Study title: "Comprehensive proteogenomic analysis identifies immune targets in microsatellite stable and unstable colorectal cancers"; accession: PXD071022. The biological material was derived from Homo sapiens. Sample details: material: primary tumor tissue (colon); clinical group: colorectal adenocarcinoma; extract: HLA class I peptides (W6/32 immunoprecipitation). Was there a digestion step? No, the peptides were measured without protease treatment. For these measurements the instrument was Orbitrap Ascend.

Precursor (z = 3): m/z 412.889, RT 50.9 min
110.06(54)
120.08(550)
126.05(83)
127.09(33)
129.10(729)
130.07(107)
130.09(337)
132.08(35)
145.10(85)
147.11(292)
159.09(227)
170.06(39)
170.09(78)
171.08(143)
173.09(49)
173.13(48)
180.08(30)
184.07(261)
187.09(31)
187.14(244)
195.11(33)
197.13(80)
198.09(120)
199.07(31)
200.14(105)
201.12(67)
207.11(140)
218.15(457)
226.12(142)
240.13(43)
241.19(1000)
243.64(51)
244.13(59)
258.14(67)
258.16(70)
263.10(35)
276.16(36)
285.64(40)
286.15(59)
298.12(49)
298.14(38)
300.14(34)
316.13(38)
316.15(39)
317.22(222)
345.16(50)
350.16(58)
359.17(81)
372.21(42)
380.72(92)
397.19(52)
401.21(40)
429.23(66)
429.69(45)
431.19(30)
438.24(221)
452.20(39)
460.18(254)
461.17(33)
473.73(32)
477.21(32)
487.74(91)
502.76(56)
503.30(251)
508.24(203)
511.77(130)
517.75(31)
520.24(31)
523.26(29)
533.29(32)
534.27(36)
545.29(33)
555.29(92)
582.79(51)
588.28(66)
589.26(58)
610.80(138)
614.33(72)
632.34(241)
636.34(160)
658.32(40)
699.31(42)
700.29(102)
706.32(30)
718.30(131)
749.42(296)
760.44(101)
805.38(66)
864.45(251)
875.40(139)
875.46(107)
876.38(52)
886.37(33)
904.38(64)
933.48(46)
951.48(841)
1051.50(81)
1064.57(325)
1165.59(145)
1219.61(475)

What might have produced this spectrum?
1) ATLSDLKTMEK - 99%

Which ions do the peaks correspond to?
147.11 y1, 276.16 y2, 508.24 y4, 636.34 y5, 749.42 y6, 864.45 y7, 951.48 y8, 1064.57 y9, 173.09 b2, 129.10 y1-H2O, 130.09 y1-NH3, 258.14 y2-H2O, 933.48 y8-H2O, 145.10 a2, 298.14 internal LSD-H2O, 316.15 internal LSD
Likely interfering peptide: QSFDKEWVAK/3 at m/z 413.21, with 218.15 y2, 317.22 y3, 503.30 y4, 632.34 y5, 760.44 y6, 875.46 y7